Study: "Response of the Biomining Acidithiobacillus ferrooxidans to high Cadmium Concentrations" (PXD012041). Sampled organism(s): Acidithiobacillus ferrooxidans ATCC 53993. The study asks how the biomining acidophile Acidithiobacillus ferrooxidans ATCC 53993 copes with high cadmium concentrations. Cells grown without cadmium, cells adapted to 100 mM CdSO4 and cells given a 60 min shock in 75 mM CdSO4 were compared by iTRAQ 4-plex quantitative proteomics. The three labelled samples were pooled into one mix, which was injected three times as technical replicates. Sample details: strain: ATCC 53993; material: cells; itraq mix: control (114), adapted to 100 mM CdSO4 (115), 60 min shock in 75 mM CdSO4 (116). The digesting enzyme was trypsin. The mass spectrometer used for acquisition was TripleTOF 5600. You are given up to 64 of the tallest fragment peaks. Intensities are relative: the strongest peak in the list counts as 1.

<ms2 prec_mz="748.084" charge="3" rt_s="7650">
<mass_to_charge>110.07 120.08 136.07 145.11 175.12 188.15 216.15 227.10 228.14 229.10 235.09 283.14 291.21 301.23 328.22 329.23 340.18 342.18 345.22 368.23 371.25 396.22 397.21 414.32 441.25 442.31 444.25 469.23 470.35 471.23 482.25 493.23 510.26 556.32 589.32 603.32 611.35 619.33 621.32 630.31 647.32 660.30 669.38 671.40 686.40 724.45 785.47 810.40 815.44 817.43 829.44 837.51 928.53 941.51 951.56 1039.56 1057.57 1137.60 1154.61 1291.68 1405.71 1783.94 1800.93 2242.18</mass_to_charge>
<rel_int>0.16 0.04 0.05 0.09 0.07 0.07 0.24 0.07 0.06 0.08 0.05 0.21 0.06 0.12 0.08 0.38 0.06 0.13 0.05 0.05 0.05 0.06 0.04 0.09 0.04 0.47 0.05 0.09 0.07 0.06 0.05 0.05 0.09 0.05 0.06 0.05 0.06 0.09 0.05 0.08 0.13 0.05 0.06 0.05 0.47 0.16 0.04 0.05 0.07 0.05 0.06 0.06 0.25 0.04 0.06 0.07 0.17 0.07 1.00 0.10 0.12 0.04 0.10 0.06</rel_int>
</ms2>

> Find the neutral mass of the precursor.
The neutral mass is 2241.230 Da, from (m/z − 1.00728) × 3.

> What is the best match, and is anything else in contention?
[iTRAQ4plex]-AIIPANINHPELEPMIIGR (firm)

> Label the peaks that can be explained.
175.12 is y1, 686.40 is y6, 815.44 is y7, 928.53 is y8, 1057.57 is y9, 1154.61 is y10, 1291.68 is y11, 1405.71 is y12, 1800.93 is y16, 216.15 is b1, 329.23 is b2, 442.31 is b3, 724.45 is b6, 951.56 is b8, 669.38 is y6-NH3, 1039.56 is y9-H2O, 1137.60 is y10-NH3, 1783.94 is y16-NH3, 188.15 is a1, 301.23 is a2, 414.32 is a3, 227.10 is int PE, 229.10 is int PM, 283.14 is int PAN, 342.18 is int NIN, 396.22 is int IPAN, 469.23 is int PELE, 471.23 is int LEPM, 647.32 is int PANINH, 110.07 is imm(H), 145.11 is intact tag

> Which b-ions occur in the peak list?
b1, b2, b3, b6 and b8.